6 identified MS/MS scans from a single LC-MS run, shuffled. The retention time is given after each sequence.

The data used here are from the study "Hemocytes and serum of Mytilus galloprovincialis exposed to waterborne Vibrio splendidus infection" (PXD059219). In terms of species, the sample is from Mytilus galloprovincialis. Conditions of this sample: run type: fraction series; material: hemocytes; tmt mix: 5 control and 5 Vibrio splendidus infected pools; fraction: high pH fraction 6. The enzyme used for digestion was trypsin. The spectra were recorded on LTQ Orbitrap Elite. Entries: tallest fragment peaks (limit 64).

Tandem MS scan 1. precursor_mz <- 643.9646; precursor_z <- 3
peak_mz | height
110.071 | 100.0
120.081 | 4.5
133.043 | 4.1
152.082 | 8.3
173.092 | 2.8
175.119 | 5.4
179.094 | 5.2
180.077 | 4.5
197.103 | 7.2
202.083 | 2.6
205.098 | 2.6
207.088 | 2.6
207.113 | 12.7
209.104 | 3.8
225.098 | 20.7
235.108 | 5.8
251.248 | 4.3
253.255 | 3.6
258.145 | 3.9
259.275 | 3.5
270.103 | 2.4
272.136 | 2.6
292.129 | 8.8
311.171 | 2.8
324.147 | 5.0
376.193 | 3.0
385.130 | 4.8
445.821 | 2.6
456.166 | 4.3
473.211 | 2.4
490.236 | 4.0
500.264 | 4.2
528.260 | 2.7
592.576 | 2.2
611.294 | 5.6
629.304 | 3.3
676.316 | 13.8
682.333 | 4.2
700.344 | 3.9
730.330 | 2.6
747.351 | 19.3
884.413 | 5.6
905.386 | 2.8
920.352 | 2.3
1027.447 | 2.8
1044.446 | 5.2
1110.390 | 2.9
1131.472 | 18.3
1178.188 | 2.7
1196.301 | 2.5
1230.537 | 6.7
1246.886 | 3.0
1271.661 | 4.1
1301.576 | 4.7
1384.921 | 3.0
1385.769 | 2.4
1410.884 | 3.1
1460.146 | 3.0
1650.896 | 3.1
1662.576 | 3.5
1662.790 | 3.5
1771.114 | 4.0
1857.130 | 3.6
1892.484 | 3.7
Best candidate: HSFGVTAVSC[+57.0215]HAWNSNR [99%]
Peaks accounted for:
H immonium	110.071
F immonium	120.081
C(cam) immonium	133.043
internal-TA	173.092
y1+	175.119
a2+	197.103
internal-NS	202.083
internal-FG	205.098
b2-H2O+	207.088
internal-SF-CO	207.113
internal-HA	209.104
b2+	225.098
internal-SF	235.108
internal-GVT	258.145
y2-NH3+	272.136
internal-SFG	292.129
y3+	376.193
internal-SC[+57.0215]H	385.130
internal-SC[+57.0215]HA	456.166
y4-NH3+	473.211
y4+	490.236
a5+	500.264
b5+	528.260
b6-H2O+	611.294
b6+	629.304
y5+	676.316
b7-H2O+	682.333
b7+	700.344
y6-NH3+	730.330
y6+	747.351
y7+	884.413
y8+	1044.446
y9+	1131.472
y10+	1230.537
y11+	1301.576
Recorded at 63.3 min

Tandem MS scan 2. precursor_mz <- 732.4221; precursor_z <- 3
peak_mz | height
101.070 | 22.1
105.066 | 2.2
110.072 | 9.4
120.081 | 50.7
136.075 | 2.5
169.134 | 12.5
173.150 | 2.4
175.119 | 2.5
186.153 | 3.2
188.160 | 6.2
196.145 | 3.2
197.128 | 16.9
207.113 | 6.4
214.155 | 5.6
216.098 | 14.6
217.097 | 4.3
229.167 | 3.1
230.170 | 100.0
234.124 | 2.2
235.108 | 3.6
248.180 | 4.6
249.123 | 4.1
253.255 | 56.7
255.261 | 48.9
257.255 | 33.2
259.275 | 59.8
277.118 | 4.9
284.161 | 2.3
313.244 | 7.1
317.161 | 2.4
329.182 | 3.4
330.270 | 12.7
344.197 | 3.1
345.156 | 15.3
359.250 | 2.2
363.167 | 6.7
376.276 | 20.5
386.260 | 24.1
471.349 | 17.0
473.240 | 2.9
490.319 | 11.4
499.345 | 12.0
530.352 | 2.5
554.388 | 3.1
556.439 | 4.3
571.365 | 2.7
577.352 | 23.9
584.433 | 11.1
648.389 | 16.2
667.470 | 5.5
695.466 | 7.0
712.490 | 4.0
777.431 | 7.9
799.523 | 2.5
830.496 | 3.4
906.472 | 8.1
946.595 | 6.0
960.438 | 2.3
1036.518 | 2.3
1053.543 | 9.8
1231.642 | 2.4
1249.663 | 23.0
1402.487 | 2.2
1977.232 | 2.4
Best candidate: FSQILK[+229.1629]PVFEEASNK[+229.1629] [99%]
Peaks accounted for:
Q immonium	101.070
F immonium	120.081
a2+	207.113
b2-H2O+	217.097
intact tag	230.170
b2+	235.108
internal-SQI	329.182
internal-PVF	344.197
b3-H2O+	345.156
y1-NH3+	359.250
b3+	363.167
y1+	376.276
internal-PVFE	473.240
y2+	490.319
internal-K[+229.1629]PV	554.388
y3+	577.352
internal-ILK[+229.1629]	584.433
y4+	648.389
internal-LK[+229.1629]PV	667.470
internal-QILK[+229.1629]	712.490
y5+	777.431
y6+	906.472
b6+	946.595
y7-NH3+	1036.518
y7+	1053.543
y9-H2O+	1231.642
y9+	1249.663
Recorded at 123.8 min

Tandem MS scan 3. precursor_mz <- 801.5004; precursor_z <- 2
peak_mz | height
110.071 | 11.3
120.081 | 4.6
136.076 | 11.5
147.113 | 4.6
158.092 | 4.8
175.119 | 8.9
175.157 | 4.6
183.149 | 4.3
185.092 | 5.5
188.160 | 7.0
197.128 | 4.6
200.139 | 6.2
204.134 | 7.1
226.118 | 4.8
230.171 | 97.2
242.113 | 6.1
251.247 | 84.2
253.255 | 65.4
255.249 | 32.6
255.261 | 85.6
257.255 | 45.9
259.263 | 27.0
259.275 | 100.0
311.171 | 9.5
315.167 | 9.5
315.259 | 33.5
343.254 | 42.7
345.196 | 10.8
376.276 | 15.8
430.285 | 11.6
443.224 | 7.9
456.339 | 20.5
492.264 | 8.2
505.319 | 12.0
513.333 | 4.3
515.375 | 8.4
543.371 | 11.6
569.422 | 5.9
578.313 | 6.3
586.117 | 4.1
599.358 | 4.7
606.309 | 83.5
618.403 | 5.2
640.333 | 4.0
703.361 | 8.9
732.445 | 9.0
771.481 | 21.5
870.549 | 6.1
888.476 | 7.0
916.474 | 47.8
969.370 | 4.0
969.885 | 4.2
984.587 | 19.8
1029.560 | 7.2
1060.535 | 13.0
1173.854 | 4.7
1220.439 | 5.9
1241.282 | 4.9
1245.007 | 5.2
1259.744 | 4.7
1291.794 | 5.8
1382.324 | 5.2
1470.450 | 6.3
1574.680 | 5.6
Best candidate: [+229.1629]-IILSDVNIEK[+229.1629] [99%]
Peaks accounted for:
intact tag	230.171
a1+	315.259
b1+	343.254
y1+	376.276
b2+	456.339
y2+	505.319
b3+	569.422
y3+	618.403
y4+	732.445
b5+	771.481
b6+	870.549
b7+	984.587
y9+	1259.744
Recorded at 139.3 min

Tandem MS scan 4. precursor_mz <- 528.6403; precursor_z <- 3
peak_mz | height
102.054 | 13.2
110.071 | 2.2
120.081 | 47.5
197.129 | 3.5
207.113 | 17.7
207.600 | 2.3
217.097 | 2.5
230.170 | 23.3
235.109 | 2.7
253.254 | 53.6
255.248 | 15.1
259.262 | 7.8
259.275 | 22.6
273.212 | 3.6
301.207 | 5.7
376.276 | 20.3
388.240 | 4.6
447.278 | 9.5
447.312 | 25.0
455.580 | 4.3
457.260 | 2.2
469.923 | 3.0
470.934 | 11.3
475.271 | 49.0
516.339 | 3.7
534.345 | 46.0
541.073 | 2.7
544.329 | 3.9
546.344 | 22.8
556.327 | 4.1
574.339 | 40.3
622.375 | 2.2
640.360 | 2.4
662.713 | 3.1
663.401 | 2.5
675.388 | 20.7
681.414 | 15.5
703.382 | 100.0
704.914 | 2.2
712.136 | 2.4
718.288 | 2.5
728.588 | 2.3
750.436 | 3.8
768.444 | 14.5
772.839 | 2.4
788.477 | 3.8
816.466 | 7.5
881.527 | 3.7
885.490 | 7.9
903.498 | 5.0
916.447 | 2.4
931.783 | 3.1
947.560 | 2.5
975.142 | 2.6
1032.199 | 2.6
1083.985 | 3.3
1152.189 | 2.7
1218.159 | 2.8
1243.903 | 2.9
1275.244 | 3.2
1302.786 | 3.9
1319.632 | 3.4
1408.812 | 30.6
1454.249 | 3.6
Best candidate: [+229.1629]-ASSVEISFSAK[+229.1629] [99%]
Peaks accounted for:
E immonium	102.054
F immonium	120.081
internal-SF-CO	207.113
internal-SF-H2O	217.097
intact tag	230.170
internal-SF	235.109
a1+	273.212
b1+	301.207
y1+	376.276
b2+	388.240
a3+	447.278
y2+	447.312
b3-H2O+	457.260
b3+	475.271
y3-H2O+	516.339
y3+	534.345
a4+	546.344
b4-H2O+	556.327
b4+	574.339
y4-H2O+	663.401
a5+	675.388
y4+	681.414
b5+	703.382
y5-H2O+	750.436
y5+	768.444
a6+	788.477
b6+	816.466
y6+	881.527
b7-H2O+	885.490
b7+	903.498
Recorded at 112.2 min

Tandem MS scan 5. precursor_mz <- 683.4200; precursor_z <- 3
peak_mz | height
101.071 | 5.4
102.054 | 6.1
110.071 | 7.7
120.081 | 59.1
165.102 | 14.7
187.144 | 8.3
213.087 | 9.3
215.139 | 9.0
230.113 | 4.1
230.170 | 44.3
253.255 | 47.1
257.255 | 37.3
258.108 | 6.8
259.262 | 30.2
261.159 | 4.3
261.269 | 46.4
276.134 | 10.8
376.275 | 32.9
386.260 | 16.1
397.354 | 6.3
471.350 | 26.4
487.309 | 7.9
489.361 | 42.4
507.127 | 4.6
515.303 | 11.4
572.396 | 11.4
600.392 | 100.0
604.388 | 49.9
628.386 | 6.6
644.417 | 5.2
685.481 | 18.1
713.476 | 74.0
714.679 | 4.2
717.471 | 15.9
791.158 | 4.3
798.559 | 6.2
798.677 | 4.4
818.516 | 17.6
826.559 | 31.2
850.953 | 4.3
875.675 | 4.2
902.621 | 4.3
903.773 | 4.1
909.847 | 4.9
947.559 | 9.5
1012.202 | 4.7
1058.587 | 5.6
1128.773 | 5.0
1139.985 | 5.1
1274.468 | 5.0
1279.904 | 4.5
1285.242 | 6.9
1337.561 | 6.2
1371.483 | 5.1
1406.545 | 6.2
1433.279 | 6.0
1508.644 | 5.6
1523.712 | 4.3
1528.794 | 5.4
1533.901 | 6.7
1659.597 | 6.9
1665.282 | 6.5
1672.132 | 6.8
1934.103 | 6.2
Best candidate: LK[+229.1629]ELIFQETLDLK[+229.1629] [99%]
Peaks accounted for:
Q immonium	101.071
E immonium	102.054
F immonium	120.081
internal-TL-CO	187.144
internal-TL	215.139
internal-QE-CO	230.113
intact tag	230.170
internal-QE	258.108
internal-IF	261.159
internal-FQ	276.134
y1+	376.275
b2+	471.350
internal-K[+229.1629]E	487.309
y2+	489.361
a3+	572.396
b3+	600.392
y3+	604.388
a4+	685.481
b4+	713.476
y4+	717.471
y5+	818.516
b5+	826.559
y6+	947.559
y7-NH3+	1058.587
Recorded at 145.4 min

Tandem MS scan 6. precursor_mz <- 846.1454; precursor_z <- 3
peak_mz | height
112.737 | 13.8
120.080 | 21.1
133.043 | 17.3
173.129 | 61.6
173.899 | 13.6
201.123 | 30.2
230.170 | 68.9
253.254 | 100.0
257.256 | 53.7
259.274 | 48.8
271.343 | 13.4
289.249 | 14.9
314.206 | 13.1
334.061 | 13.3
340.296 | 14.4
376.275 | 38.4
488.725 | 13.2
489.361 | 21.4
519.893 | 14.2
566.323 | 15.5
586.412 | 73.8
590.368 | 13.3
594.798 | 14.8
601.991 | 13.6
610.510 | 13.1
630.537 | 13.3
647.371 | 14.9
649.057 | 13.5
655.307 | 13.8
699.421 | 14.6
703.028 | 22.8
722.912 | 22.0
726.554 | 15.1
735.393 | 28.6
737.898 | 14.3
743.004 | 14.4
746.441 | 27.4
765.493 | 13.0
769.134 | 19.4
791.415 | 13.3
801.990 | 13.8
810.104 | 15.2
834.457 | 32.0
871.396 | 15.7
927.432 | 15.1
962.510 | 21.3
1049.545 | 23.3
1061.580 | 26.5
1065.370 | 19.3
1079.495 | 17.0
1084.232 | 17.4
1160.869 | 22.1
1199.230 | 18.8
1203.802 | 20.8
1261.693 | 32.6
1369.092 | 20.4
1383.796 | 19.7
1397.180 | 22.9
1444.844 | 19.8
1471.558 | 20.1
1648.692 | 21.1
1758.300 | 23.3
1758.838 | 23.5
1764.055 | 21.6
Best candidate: SLIVDK[+229.1629]FDNLISSEC[+57.0215]PLK[+229.1629] [99%]
Peaks accounted for:
F immonium	120.080
C(cam) immonium	133.043
a2+	173.129
b2+	201.123
intact tag	230.170
b3+	314.206
y1+	376.275
y2+	489.361
y3+	586.412
y4+	746.441
y6+	962.510
y7+	1049.545
b9+	1261.693
Recorded at 168.3 min